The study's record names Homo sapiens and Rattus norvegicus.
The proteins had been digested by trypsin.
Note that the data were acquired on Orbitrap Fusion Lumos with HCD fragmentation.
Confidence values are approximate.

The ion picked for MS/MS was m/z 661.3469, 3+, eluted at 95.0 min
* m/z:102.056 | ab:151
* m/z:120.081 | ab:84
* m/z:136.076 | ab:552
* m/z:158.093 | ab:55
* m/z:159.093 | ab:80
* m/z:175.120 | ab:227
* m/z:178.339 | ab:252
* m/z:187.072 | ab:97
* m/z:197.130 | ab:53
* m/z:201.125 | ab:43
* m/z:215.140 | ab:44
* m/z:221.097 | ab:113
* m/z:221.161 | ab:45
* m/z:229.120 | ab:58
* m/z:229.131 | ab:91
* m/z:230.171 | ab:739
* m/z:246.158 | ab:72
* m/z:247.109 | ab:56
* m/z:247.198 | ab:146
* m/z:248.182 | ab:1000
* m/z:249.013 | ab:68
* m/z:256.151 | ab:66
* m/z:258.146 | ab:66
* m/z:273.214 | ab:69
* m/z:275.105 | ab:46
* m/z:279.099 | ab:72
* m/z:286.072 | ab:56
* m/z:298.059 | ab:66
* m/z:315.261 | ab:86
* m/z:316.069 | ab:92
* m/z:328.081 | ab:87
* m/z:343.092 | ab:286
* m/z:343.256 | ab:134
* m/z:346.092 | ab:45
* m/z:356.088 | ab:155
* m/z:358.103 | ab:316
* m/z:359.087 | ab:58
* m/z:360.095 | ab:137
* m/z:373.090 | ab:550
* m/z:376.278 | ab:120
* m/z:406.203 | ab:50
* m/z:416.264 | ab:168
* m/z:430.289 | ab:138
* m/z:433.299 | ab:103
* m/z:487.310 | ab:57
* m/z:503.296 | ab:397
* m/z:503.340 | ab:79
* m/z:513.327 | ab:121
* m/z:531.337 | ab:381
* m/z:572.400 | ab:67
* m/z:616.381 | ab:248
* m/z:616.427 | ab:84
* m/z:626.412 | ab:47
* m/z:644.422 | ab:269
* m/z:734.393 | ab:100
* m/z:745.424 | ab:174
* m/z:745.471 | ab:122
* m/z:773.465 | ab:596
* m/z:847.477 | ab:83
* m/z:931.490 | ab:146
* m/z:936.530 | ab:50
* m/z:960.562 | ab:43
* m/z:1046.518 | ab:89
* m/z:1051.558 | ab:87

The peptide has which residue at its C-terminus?
Arginine, i.e. R.

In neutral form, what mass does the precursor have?
Multiplying (m/z − 1.00728) by 3 gives a neutral mass of 1981.019 Da.

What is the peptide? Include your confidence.
- [+229.1629]-LSTLEYDGEEISGLAR (0.99)

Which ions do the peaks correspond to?
* 230.171 = cleaved tag
* 773.465 = b5
* 136.076 = immonium Y
* 503.296 = y5
* 531.337 = b3
* 644.422 = b4
* 616.381 = y6
* 175.120 = y1
* 745.424 = y7
* 416.264 = y4
* 102.056 = immonium E
* 931.490 = y9
* 430.289 = b2
* 343.256 = b1
* 745.471 = a5
* 513.327 = b3-H2O
* 187.072 = GE internal
* 229.131 = y2-NH3
* 1046.518 = y10
* 1051.558 = b7
* 315.261 = a1
* 616.427 = a4
* 503.340 = a3
* 246.158 = y2
* 279.099 = YD internal
* 258.146 = ISG internal
* 158.093 = y1-NH3
* 197.130 = TL-H2O internal
* 936.530 = b6
* 626.412 = b4-H2O
* 215.140 = TL internal
* 201.125 = IS internal

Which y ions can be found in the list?
y1, y2, y4, y5, y6, y7, y9 and y10.